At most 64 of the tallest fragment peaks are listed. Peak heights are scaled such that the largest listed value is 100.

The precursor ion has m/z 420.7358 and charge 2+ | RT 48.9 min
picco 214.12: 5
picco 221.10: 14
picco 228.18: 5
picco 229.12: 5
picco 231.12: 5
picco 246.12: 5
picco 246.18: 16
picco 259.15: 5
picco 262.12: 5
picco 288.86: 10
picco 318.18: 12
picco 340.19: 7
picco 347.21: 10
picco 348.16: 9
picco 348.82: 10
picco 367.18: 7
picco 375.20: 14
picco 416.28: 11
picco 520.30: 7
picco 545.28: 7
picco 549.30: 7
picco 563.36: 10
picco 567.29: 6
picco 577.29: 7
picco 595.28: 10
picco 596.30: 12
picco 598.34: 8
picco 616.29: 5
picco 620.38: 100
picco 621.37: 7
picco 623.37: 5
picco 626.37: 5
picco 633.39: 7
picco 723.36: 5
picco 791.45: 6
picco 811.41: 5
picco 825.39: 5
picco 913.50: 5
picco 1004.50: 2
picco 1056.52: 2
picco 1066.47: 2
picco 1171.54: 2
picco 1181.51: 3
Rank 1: GYGFGLVK (low); or GYGFGIVK (very low)
Leucine and isoleucine cannot be told apart here.
Fragment matches for the first candidate: 246.18 [y2], 416.28 [y4], 563.36 [y5], 620.38 [y6], 221.10 [b2], 595.28 [b6], 567.29 [a6], 262.12 [internal GFG], 375.20 [internal GFGL]

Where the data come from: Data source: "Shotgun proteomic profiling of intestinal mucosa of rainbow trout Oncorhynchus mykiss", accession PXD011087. The sample analysed here came from Oncorhynchus mykiss. Recorded for this sample: material: posterior intestinal mucosa; treatment: Yersinia ruckeri biotype 1 (CSF007-82) bath exposure; time: 3 days post exposure; extract: FASP tryptic digest. Protease used: trypsin. Data acquired on TripleTOF 5600.